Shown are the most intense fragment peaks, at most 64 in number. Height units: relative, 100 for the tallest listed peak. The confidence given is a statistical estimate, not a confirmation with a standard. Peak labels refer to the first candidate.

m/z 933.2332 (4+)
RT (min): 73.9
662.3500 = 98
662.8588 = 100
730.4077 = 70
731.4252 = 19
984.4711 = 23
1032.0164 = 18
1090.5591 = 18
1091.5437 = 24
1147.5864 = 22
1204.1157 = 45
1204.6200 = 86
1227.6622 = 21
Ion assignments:
- 662.3500: y12^2+
- 1204.6200: b23^2+ iso1
- 730.4077: y7
- 1204.1157: b23^2+
- 984.4711: b10
- 1090.5591: b21^2+
- 1032.0164: b20-H2O^2+
Proposed sequence: AVTGRPGDETPMLSSMIHSIVLNPPWNVPQSIASK (60%)

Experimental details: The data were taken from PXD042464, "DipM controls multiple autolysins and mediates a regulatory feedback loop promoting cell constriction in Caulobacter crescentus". Sampled organism(s): Caulobacter vibrioides. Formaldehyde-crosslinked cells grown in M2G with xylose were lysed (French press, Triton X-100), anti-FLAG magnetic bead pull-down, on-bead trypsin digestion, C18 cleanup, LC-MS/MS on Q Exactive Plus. Conditions of this sample: strain: NA1000 derivative; material: cells; extract: anti-FLAG co-immunoprecipitation after formaldehyde crosslinking. The digesting enzyme was trypsin. Spectra from Q Exactive Plus, fragmentation method HCD.